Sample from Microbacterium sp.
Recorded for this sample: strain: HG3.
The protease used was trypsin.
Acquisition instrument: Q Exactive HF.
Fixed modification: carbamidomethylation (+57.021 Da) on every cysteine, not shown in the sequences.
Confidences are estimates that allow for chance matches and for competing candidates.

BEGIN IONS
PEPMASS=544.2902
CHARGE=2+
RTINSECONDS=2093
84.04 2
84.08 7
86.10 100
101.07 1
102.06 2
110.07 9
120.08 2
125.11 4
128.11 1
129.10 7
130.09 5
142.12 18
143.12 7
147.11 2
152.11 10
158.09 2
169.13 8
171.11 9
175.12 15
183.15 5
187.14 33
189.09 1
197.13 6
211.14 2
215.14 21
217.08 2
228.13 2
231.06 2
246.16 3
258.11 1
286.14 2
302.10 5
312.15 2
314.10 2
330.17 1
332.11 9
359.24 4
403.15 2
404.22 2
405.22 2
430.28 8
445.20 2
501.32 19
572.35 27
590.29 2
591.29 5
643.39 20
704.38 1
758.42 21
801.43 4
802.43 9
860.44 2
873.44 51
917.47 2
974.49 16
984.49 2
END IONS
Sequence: LTDDAAAALAR 99%
Modifications: none
Molecular formula: C45H78N14O17
Precursor mass error: -1.0 ppm
Share of listed intensity explained: 73%
Cleavages seen: 10 of 10
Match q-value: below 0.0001
Fragment assignments: [(175.12, "y1"), (246.16, "y2"), (359.24, "y3"), (430.28, "y4"), (501.32, "y5"), (572.35, "y6"), (643.39, "y7"), (758.42, "y8"), (873.44, "y9"), (974.49, "y10"), (215.14, "b2"), (330.17, "b3"), (445.20, "b4"), (158.09, "y1-NH3"), (197.13, "b2-H2O"), (312.15, "b3-H2O"), (187.14, "a2"), (189.09, "internal TD-CO"), (217.08, "internal TD"), (231.06, "internal DD"), (258.11, "internal DAA"), (302.10, "internal DDA"), (314.10, "internal TDD-H2O"), (332.11, "internal TDD"), (403.15, "internal TDDA"), (86.10, "Imm-L/I")]